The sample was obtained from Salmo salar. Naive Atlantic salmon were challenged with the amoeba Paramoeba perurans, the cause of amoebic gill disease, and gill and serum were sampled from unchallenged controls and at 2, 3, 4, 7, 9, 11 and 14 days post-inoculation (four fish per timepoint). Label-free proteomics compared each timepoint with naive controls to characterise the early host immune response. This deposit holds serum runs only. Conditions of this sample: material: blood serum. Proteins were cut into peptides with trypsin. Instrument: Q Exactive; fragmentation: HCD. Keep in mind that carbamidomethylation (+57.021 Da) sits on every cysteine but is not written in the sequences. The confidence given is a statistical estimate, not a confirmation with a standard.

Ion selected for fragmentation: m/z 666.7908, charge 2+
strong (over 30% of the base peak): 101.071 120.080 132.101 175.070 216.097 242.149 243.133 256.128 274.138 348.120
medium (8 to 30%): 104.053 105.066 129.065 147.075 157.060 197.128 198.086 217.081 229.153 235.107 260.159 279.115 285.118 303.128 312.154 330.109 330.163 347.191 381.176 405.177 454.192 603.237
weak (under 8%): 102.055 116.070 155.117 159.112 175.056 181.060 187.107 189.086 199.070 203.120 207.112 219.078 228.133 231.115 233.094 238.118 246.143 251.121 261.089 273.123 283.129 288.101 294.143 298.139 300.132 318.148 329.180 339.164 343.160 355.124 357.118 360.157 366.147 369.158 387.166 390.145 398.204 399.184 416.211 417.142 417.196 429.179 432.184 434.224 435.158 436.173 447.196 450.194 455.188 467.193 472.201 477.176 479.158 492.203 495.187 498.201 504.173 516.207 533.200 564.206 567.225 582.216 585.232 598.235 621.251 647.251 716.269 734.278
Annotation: 132.101 -> y1 +L, 260.159 -> y2 +Q, 347.191 -> y3 +S, 434.224 -> y4 +S, 175.070 -> b2 +SS, 274.138 -> b3 +V, 405.177 -> b4 +M, 621.251 -> b6 +SE, 242.149 -> y2-H2O, 243.133 -> y2-NH3, 329.180 -> y3-H2O, 330.163 -> y3-NH3, 416.211 -> y4-H2O, 417.196 -> y4-NH3, 157.060 -> b2-H2O, 256.128 -> b3-H2O, 387.166 -> b4-H2O, 603.237 -> b6-H2O, 734.278 -> b7-H2O, 147.075 -> a2, 246.143 -> a3, 159.112 -> int(SV-CO), 187.107 -> int(SV), 189.086 -> int(SE-CO), 198.086 -> int(SQ-H2O), 199.070 -> int(SE-H2O), 203.120 -> int(VM-CO), 207.112 -> int(FS-CO), 216.097 -> int(SQ), 217.081 -> int(SE), 219.078 -> int(MS), 231.115 -> int(VM), 233.094 -> int(EM-CO), 235.107 -> int(FS), 251.121 -> int(MF-CO), 261.089 -> int(EM), 279.115 -> int(MF), 285.118 -> int(SSQ-H2O), 303.128 -> int(SSQ), 318.148 -> int(SVM), 330.109 -> int(MSE-H2O), 348.120 -> int(MSE), 366.147 -> int(MFS), 450.194 -> int(FSSQ), 479.158 -> int(MSEM), 495.187 -> int(SEMF), 101.071 -> immonium Q, 102.055 -> immonium E, 104.053 -> immonium M, 120.080 -> immonium F
Leading candidate: SSVMSEMFSSQL, probability 99%
Chemical formula: C55H89N13O21S2
Cleavages seen: 8 of 11
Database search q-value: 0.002
From protein: Haptoglobin (hp, A0A1S3PTD3)
Protein positions: 305-316
Protein's organism: Salmo salar
Observed mass: 1331.567 Da